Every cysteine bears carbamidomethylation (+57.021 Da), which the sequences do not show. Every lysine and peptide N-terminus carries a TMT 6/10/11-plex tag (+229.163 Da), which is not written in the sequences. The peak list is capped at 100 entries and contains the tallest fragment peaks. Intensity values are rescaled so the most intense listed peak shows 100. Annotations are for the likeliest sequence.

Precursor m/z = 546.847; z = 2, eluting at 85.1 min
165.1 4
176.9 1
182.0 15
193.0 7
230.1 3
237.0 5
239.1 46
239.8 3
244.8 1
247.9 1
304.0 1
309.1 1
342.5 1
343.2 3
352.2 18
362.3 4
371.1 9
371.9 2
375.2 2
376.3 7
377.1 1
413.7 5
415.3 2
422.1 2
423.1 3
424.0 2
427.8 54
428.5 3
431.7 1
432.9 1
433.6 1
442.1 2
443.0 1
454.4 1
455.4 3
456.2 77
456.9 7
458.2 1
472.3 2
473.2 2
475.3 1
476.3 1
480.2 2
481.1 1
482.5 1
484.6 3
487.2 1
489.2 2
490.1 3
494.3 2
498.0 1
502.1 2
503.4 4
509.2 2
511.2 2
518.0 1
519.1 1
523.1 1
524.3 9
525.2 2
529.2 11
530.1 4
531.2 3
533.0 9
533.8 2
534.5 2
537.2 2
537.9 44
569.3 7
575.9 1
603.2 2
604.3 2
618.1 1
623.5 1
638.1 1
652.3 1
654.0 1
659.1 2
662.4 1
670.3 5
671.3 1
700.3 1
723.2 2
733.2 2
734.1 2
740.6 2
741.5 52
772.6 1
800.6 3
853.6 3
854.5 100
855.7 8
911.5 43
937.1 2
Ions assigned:
182.0 → y1
239.1 → y2
343.2 → b1
352.2 → y3
423.1 → y4
456.2 → b2
524.3 → y5
525.2 → y5 M+1
537.9 → precursor-H2O^2+
569.3 → b3
670.3 → b4
671.3 → b4 M+1
741.5 → b5
854.5 → b6
855.7 → b6 M+1
911.5 → b7
Rank 1: LLLTAIGY
ID confidence: near certain, 99%
Theoretical neutral mass: 1091.6793 Da
Intensity explained: 64%
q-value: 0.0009
Order not fixed by the main ion series: none

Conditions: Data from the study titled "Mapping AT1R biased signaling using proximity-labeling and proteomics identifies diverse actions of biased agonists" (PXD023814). Sample: Homo sapiens. Recorded for this sample: material: cells (streptavidin-enriched proximity-labeled proteins); genotype: doxycycline-inducible AT1R-APEX overexpression; extract: biotin-streptavidin enrichment; method: TMT multiplexed labeling, Orbitrap. Digestion enzyme: trypsin. Precursor fragmentation: CID. Low-resolution MS/MS; allow 0.5 m/z on fragment masses.